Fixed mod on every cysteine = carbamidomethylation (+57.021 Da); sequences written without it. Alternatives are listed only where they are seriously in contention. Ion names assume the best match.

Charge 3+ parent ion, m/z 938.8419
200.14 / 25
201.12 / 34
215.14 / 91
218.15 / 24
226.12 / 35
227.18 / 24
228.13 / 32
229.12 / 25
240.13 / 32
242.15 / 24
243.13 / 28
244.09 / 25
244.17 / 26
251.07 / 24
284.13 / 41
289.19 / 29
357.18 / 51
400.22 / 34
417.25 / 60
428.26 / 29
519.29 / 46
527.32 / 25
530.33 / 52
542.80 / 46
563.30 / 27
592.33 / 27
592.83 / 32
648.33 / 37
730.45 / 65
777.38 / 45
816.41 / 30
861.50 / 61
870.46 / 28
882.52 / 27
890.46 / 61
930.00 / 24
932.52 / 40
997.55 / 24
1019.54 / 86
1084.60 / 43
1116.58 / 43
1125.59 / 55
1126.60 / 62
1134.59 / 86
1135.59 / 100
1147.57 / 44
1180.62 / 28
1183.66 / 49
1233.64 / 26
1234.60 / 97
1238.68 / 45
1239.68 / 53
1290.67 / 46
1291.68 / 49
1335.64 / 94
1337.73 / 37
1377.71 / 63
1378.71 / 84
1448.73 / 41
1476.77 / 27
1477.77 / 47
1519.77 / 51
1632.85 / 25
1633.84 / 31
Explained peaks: 200.14 -> y2-H2O; 201.12 -> y2-NH3; 218.15 -> y2; 228.13 -> int(LGG); 244.09 -> int(GGE); 289.19 -> y3; 357.18 -> int(EVQ); 400.22 -> y4-NH3; 417.25 -> y4; 428.26 -> b4; 527.32 -> b5; 530.33 -> y5; 563.30 -> b11 2+; 730.45 -> y7; 861.50 -> y8; 882.52 -> b8; 932.52 -> y9; 1019.54 -> y10; 1116.58 -> y11-H2O; 1125.59 -> b11; 1126.60 -> b11 13C; 1134.59 -> y11; 1135.59 -> y23-NH3 2+; 1233.64 -> y12; 1238.68 -> b12; 1239.68 -> b12 13C; 1290.67 -> y13; 1291.68 -> y13 13C; 1337.73 -> b13; 1377.71 -> y14; 1378.71 -> y14 13C; 1476.77 -> y15; 1477.77 -> y15 13C
Candidates:
1) VKAEVQNLGGELVVSGVDSAMSLIQAAK selected as M+1 0.90
Modified residues: none
Elemental formula: C121H209N33O41S
Calculated monoisotopic mass: 2812.5004 Da
Matched intensity: 55%
Bonds covered: 18 of 27
Taxon: Homo sapiens
Observed mass: 2813.504 Da (M+1 peak)
Order not shown by the fragments: V1-E4, Q6-L8, G9-E11, S22-L23, A27-K28

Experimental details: The sample derives from Homo sapiens. Experimental condition: material: colon mucosa biopsy; clinical group: rheumatoid arthritis, gastrointestinal healthy; method: label-free LC-MS/MS, Q Exactive Plus, positive DDA. Enzyme used for proteolysis: trypsin. Fragmentation = HCD.